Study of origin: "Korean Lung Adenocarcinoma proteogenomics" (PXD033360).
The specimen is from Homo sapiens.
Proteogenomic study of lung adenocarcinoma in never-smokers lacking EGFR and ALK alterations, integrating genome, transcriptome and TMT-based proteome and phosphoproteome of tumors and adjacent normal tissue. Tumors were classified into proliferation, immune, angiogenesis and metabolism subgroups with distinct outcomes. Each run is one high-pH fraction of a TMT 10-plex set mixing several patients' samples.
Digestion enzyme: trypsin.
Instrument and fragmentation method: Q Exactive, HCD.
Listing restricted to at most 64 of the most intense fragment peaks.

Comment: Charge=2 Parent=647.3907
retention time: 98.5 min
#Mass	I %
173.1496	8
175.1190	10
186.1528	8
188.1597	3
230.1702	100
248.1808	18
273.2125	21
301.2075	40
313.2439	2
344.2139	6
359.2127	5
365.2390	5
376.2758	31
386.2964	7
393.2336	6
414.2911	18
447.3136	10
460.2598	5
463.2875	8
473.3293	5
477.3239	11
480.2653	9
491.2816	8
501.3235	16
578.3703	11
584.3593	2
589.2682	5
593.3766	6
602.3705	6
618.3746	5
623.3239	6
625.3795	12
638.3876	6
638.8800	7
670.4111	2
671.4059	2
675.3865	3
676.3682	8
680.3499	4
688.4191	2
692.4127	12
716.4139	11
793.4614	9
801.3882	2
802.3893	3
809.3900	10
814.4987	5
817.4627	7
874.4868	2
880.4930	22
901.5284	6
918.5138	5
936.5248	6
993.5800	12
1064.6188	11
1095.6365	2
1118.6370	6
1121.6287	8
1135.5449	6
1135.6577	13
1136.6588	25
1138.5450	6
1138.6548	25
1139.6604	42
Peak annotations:
y(1) +K(+229.16) 376.2758
y(2) +T 477.3239
y(3) +T 578.3703
y(4) +N 692.4127
y(5) +T 793.4614
y(6) +S 880.4930
y(7) +L 993.5800
b(1) +(+229.16)-A 301.2075
b(2) +L 414.2911
b(3) +S 501.3235
b(4) +T 602.3705
b(5) +N 716.4139
b(6) +T 817.4627
b(7) +T 918.5138
y(4)-NH3 675.3865
b(4)-H2O 584.3593
a(1) 273.2125
a(2) 386.2964
a(3) 473.3293
a(5) 688.4191
p-H2O++ 638.3876
p-NH3++ 638.8800
cleaved tag 230.1702
Matches:
- (+229.16)-ALSTNTTK(+229.16), 99%
Modifications: a TMT 6/10/11-plex tag on the N-terminus and a TMT 6/10/11-plex tag on K8; Molecular formula: C50[13C]8H102N12[15N]2O18; Calculated monoisotopic mass: 1292.7706 Da; Precursor error: -2.9 ppm; Bonds covered: 7 of 7; From protein: Glucose-6-phosphate isomerase (GPI, P06744); Precursor neutral mass: 1292.767 Da; Specificity: one end was not made by the enzyme; Residues whose order the peaks leave open: none